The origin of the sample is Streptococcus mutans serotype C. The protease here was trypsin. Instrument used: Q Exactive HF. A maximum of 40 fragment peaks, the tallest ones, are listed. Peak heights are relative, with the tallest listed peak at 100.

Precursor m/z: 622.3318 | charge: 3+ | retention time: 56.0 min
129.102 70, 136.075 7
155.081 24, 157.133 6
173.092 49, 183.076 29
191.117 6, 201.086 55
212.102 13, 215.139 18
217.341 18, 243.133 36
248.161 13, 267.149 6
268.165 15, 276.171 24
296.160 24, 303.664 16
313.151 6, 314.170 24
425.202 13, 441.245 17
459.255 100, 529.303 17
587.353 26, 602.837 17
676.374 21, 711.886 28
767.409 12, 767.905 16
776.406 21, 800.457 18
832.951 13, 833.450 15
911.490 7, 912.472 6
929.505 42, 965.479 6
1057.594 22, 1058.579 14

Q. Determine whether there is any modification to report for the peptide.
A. None to report.

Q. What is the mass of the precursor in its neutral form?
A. 1863.974 Da, the result of (m/z minus 1.00728) times 3.

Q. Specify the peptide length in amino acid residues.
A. 16 residues long.

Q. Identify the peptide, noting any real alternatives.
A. EALEAFFKENVKPNTK
Probability: 0.99
Alternative assignments: none in contention

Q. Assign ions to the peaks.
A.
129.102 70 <y(1)-H2O>, 136.075 7 <unassigned>
155.081 24 <unassigned>, 157.133 6 <unassigned>
173.092 49 <a(2)>, 183.076 29 <b(2)-H2O>
191.117 6 <unassigned>, 201.086 55 <b(2)>
212.102 13 <PN internal>, 215.139 18 <LE-CO internal>
217.341 18 <unassigned>, 243.133 36 <LE internal>
248.161 13 <y(2)>, 267.149 6 <unassigned>
268.165 15 <unassigned>, 276.171 24 <FK internal>
296.160 24 <b(3)-H2O>, 303.664 16 <unassigned>
313.151 6 <PNT internal>, 314.170 24 <b(3)>
425.202 13 <b(4)-H2O>, 441.245 17 <y(4)-H2O>
459.255 100 <y(4)>, 529.303 17 <y(9) 2+>
587.353 26 <y(5)>, 602.837 17 <y(10) 2+>
676.374 21 <y(11) 2+>, 711.886 28 <y(12) 2+>
767.409 12 <y(13)-H2O 2+>, 767.905 16 <y(13)-NH3 2+>
776.406 21 <y(13) 2+>, 800.457 18 <y(7)>
832.951 13 <y(14) 2+>, 833.450 15 <y(14) 2+ isotope>
911.490 7 <y(8)-H2O>, 912.472 6 <y(8)-NH3>
929.505 42 <y(8)>, 965.479 6 <unassigned>
1057.594 22 <y(9)>, 1058.579 14 <unassigned>